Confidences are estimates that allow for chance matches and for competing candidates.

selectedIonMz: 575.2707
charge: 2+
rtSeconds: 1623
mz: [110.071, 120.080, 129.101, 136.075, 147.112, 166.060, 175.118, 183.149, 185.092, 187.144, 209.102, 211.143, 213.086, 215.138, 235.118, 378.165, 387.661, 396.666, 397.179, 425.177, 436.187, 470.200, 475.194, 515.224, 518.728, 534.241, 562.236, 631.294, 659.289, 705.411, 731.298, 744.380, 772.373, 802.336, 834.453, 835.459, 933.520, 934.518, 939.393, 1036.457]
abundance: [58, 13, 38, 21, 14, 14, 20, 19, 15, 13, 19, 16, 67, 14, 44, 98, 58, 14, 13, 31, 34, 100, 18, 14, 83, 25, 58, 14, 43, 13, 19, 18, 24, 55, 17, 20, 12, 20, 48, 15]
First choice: IPHASEHPDF (confident)
Molecular formula: C52H72N14O16
Monoisotopic mass: 1148.5251 Da
Bond coverage: 6 of 9
Residues the ladder does not order: S5-E6, P8-F10
Fragment matches: 470.200 (y8++) | 378.165 (y3+) | 518.728 (y9++) | 213.086 (internal PD) | 110.071 (Imm-H) | 802.336 (y7+) | 939.393 (y8+) | 235.118 (internal PH) | 659.289 (internal PHASEH) | 425.177 (internal HASE) | 772.373 (b7+) | 731.298 (y6+) | 209.102 (internal HA) | 183.149 (a2+) | 744.380 (a7+) | 211.143 (b2+) | 185.092 (internal PD-CO) | 515.224 (y4+) | 120.080 (Imm-F)

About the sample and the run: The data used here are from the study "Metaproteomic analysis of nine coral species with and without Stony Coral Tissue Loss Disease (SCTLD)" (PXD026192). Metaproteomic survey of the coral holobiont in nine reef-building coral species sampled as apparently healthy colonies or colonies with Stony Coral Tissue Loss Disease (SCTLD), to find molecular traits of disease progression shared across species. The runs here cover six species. Experimental condition: organism: Dichocoenia stokesii; material: coral nubbin (tissue with skeleton). Protein digestion was performed with trypsin. The instrument was Orbitrap Fusion Lumos.